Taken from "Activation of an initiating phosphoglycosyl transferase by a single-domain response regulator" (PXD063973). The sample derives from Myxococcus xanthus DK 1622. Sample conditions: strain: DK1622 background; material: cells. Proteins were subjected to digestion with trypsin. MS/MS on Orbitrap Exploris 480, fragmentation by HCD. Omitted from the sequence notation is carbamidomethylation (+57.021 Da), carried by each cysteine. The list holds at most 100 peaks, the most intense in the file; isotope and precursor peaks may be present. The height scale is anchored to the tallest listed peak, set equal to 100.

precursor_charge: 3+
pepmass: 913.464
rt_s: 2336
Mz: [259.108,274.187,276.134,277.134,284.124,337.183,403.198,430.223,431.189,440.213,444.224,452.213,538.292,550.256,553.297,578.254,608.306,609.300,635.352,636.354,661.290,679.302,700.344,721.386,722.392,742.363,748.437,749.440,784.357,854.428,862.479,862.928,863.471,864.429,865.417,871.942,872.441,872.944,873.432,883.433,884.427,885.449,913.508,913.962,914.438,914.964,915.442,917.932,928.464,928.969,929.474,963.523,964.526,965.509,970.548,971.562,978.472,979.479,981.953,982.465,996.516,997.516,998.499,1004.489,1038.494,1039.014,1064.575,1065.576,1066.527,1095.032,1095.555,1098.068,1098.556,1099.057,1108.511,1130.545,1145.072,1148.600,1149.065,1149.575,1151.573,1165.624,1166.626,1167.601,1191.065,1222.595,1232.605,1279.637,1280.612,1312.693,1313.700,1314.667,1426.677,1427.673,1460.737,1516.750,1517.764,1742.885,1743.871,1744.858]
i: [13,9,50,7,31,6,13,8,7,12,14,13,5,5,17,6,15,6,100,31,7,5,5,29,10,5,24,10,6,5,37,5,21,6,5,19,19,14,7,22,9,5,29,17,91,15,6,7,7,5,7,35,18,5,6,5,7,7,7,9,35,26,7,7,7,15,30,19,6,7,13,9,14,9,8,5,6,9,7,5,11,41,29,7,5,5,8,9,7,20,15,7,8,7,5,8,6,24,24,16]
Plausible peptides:
1. FQPAPADGVLPEGFFTTTNLPTYVR [99%]
Modifications: none; Calculated monoisotopic mass: 2737.3752 Da; Intensity explained: 56%; Cleavages seen: 16 of 24; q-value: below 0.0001; Measured neutral mass: 2737.370 Da; Order not shown by the fragments: F1-Q2, P3-A4, P5-G8, P11-E12, T22-Y23, V24-R25
Peak identities: y_5 = 635.352; b_2 = 276.134; y_10 = 1165.624; y_7 = 862.479; b_10 = 996.516; y_8 = 963.523; y_5 13C = 636.354; internal PAD = 284.124; y_9 = 1064.575; y_12-H2O++ = 721.386; y_10 13C = 1166.626; b_10 13C = 997.516; y_6 = 748.437; y_15 = 1742.885; b_9 = 883.433; y_11 = 1312.693; y_15++ 13C = 872.441; y_9 13C = 1065.576; y_15++ = 871.942; y_8 13C = 964.526; internal PADGVL = 553.297; y_11 13C = 1313.700; y_15++ 13C2 = 872.944; b_4 = 444.224; b_2-NH3 = 259.108; internal PAPAD = 452.213; internal PADGV = 440.213; y_6 13C = 749.440; y_10-NH3 = 1148.600; b_13 = 1279.637; y_2 = 274.187; b_8 = 784.357; y_15-H2O++ = 862.928; b_12 = 1222.595; b_9-H2O = 865.417; y_4 = 538.292